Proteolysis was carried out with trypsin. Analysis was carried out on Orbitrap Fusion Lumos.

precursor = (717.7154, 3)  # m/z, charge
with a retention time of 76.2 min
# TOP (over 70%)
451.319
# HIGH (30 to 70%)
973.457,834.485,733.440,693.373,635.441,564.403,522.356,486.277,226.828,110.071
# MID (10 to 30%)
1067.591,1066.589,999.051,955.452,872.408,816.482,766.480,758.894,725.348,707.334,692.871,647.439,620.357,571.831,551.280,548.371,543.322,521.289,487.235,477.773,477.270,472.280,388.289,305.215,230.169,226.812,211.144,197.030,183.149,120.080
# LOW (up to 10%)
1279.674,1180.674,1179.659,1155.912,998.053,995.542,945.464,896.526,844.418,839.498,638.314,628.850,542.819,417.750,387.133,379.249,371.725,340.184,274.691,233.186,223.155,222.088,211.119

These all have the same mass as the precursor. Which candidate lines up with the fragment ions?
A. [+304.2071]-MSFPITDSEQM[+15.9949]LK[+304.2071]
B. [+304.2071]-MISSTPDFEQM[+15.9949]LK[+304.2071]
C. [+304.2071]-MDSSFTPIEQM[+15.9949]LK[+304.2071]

(C)
Matched b and y fragment ions: 4 for A, 3 for B and 8 for C.

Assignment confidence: 99%
Peak assignments:
mz,ion
451.319,y1
973.457,b6
564.403,y2
725.348,b4
872.408,b5
120.080,imm. F
955.452,b6-H2O
305.215,intact tag
647.439,y3-CH4SO
707.334,b4-H2O
551.280,b2
340.184,int PIE
638.314,b3
844.418,a5
945.464,a6
839.498,y4
Another precursor seems to contribute: [+304.2071]-SEVLTHIGNEMLAK[+304.2071], charge 3, m/z 717.41; its peaks: b2 521.289, y2 522.356, b3 620.357, y3 635.441, b4 733.440, y4 766.480, b5 834.485, y7 1066.589